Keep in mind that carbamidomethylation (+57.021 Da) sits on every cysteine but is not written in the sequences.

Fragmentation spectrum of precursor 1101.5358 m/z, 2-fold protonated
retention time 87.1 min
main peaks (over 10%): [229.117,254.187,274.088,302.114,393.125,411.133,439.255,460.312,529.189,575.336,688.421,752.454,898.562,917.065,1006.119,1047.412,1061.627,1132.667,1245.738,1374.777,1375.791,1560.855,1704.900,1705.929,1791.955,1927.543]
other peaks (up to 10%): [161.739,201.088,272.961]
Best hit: YSCSGSGEELAYPLLDSLLK [firm]
Formula: C97H152N22O34S
Monoisotopic mass: 2201.0562 Da
Mass error: +0.4 ppm
Explained intensity: 75%
Bonds covered: 11 of 19
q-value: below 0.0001
Neutral mass: 2201.057 Da
Order not shown by the fragments: Y1-C3, G5-S6, G7-E8, P13-L14, S17-K20
Labelled peaks:
229.12,internal LD
393.13,b3-H2O
411.13,b3
439.26,internal PLLD
460.31,y4
575.34,y5
688.42,y6
898.56,y8
1061.63,y9
1132.67,y10
1245.74,y11
1374.78,y12
1375.79,y12 isotope
1560.86,y14
1704.90,y16
1791.96,y17

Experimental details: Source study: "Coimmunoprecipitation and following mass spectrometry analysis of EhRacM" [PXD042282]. Taxon: Entamoeba histolytica HM-1:IMSS. The sample: strain: HM-1:IMSS; material: trophozoites; genotype: HA-EhRacM overexpression; treatment: DSP crosslinking; medium: BIS medium; extract: anti-HA co-immunoprecipitation eluate. Proteins were proteolysed with trypsin. What were the spectra measured on? Orbitrap Fusion Lumos.